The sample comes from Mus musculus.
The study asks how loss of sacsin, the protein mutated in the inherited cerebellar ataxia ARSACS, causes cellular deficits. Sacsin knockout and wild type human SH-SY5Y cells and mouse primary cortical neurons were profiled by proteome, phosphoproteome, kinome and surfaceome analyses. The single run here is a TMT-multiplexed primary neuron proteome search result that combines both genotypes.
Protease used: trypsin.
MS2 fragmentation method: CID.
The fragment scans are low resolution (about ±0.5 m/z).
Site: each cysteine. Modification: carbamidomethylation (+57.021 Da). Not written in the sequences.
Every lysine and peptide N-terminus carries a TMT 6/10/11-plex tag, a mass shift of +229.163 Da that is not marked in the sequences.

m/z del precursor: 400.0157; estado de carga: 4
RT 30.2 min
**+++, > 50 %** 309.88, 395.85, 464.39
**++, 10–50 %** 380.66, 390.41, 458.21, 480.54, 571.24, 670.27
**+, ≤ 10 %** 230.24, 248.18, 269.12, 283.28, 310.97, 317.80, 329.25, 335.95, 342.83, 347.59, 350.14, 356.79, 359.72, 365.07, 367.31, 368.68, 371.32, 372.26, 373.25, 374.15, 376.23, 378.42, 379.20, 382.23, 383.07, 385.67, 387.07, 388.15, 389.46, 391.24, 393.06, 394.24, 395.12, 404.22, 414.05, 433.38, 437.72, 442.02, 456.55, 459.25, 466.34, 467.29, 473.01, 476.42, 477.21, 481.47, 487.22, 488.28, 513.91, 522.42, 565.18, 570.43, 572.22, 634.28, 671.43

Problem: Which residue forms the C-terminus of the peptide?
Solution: K = lysine.

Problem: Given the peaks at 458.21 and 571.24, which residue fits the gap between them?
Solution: gap=113.03; residue=leucine or isoleucine (L/I); residue mass=113.08

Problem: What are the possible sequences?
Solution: VELVHGKK
Confidence: 99%

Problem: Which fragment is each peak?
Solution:
ion	m/z
y1	376.23
y4(2+)	464.39
y4(3+)	309.88
y5(3+)	342.83
y6(3+)	380.66
b2	458.21
b3	571.24
b4	670.27
b2 13C	459.25
b3 13C	572.22
b4 13C	671.43